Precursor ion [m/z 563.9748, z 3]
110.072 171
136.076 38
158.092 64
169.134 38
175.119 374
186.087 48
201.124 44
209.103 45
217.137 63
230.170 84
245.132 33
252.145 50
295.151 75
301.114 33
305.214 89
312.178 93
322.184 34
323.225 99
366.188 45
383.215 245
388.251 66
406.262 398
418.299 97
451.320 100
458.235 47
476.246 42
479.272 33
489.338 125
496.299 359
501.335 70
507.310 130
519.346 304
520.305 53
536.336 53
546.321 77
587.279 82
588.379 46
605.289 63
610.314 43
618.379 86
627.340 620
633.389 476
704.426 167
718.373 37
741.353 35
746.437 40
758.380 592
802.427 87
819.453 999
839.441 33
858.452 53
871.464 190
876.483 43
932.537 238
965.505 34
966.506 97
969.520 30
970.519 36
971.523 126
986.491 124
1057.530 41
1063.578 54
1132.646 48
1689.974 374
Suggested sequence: (tmtpro)-TLNADLMMLAHR
Probability: 0.99
Runners-up: none found
PTMs: a TMTpro tag on the N-terminus | Calculated mass: 1688.9027 Da | Precursor mass error: -0.1 ppm | Matched intensity: 72% | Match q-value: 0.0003 | Species: Python bivittatus | Residues whose order the peaks leave open: none
Peak identities: 175.119 y1; 312.178 y2; 383.215 y3; 496.299 y4; 627.340 y5; 758.380 y6; 871.464 y7; 986.491 y8; 1057.530 y9; 406.262 b1; 519.346 b2; 633.389 b3; 704.426 b4; 819.453 b5; 932.537 b6; 1063.578 b7; 158.092 y1-NH3; 295.151 y2-NH3; 366.188 y3-NH3; 479.272 y4-NH3; 610.314 y5-NH3; 741.353 y6-NH3; 501.335 b2-H2O; 802.427 b5-NH3; 186.087 int NA; 209.103 int AH; 217.137 int LM-CO; 245.132 int LM; 301.114 int NAD; 110.072 imm(H); 305.214 whole tag

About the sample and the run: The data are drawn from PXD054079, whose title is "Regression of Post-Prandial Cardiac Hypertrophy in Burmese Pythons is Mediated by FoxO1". Sample species: Python bivittatus. The sample: material: heart ventricle tissue; mixed: pooled feeding timepoints (TMT multiplex). Digestion was done with trypsin. Instrument of acquisition: Q Exactive HF-X. Fragment m/z values are singly charged equivalents where a charge could be assigned, and as recorded otherwise.